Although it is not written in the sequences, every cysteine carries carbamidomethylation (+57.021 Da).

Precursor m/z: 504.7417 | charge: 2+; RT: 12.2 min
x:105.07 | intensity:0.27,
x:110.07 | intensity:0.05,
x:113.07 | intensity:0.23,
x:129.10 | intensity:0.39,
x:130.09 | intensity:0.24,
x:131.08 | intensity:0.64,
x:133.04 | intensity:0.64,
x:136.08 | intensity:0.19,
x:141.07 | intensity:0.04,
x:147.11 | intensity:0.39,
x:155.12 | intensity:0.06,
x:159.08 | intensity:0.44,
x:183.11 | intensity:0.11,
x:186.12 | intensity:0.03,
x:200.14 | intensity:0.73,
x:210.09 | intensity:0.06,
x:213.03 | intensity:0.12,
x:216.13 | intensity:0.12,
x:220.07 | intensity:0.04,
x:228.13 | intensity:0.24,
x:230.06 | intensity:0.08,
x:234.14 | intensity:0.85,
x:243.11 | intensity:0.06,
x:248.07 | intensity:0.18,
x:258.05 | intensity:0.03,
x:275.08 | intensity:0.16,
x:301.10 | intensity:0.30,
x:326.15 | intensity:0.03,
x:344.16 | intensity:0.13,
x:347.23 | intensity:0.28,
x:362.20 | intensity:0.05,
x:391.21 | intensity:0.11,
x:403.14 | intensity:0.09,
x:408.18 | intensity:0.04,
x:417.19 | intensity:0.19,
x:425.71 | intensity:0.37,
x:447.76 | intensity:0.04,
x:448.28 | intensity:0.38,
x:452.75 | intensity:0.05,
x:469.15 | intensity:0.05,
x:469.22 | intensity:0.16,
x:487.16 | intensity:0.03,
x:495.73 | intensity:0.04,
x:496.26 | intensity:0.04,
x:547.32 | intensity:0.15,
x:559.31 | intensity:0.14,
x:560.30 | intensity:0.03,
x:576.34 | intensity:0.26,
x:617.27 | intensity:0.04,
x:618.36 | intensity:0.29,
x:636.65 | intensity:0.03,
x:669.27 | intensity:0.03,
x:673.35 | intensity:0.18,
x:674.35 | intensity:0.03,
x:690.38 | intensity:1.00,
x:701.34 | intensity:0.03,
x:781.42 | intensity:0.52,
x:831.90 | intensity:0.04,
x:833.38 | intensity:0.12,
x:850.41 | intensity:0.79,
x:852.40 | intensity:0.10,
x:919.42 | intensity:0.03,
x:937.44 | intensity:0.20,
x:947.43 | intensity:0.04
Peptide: ASCNQTLSK
Chance of being right: 90%
PTMs: only the fixed ones
Chemical formula: C39H69N13O16S
Protein's organism: Homo sapiens
Observed mass: 1007.469 Da
Residues whose order the peaks leave open: none
Fragment assignments:
  129.10 y1-H2O+
  130.09 y1-NH3+
  131.08 a2+
  133.04 Imm-C(cam)
  141.07 b2-H2O+
  147.11 y1+
  159.08 b2+
  216.13 y2-H2O+
  220.07 internal SC-CO
  234.14 y2+
  243.11 internal NQ
  248.07 internal SC
  275.08 internal CN
  301.10 b3-H2O+
  326.15 internal NQT-H2O
  344.16 internal NQT
  347.23 y3+
  403.14 internal CNQ
  417.19 y7-NH3++
  425.71 y7++
  448.28 y4+
  469.22 y8++
  495.73 p-H2O++
  559.31 y5-NH3+
  576.34 y5+
  673.35 y6-NH3+
  690.38 y6+
  833.38 y7-NH3+
  850.41 y7+
  937.44 y8+

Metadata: The sample originates from Homo sapiens. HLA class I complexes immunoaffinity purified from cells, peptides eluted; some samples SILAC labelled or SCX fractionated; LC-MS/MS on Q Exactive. The fragmentation method was HCD.